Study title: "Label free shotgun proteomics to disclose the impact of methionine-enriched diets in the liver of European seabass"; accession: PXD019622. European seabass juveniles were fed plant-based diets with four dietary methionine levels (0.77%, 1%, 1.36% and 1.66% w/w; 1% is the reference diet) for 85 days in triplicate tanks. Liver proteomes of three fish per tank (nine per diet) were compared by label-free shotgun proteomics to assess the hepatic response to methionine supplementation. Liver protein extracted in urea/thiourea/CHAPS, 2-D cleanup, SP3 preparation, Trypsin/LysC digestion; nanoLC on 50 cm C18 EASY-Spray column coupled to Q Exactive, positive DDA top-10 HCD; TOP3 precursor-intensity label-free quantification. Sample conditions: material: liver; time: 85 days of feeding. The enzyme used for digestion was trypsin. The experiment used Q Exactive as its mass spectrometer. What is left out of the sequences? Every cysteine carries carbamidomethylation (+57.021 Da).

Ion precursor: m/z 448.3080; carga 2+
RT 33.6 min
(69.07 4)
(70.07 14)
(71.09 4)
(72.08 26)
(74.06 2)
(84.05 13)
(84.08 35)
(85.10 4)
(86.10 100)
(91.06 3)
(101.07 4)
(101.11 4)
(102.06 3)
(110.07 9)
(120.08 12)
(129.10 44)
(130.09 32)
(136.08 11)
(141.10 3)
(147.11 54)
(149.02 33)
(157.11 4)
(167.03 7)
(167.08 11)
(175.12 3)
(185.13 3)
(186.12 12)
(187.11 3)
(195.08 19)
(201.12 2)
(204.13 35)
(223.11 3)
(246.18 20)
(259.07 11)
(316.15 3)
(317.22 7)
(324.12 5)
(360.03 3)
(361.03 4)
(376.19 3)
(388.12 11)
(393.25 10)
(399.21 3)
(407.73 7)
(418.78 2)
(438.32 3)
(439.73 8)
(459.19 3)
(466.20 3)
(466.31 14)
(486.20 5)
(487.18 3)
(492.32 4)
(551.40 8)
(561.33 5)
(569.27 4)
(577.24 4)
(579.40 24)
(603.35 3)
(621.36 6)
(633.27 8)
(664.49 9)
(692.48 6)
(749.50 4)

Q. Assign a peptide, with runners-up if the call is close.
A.
#1 RPLVIIGK (high)

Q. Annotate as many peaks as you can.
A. 70.07 immonium P, 72.08 immonium V, 84.08 immonium K-NH3, 86.10 immonium L/I, 101.11 immonium K, 129.10 y1-H2O, 130.09 y1-NH3, 147.11 y1, 186.12 y2-H2O, 187.11 y2-NH3, 204.13 y2, 317.22 y3, 438.32 a4, 466.31 b4, 551.40 a5, 579.40 b5, 664.49 a6, 692.48 b6, 749.50 b7

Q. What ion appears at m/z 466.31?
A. m/z 466.31 is b4: the first 4 residues (RPLV), charge 1+.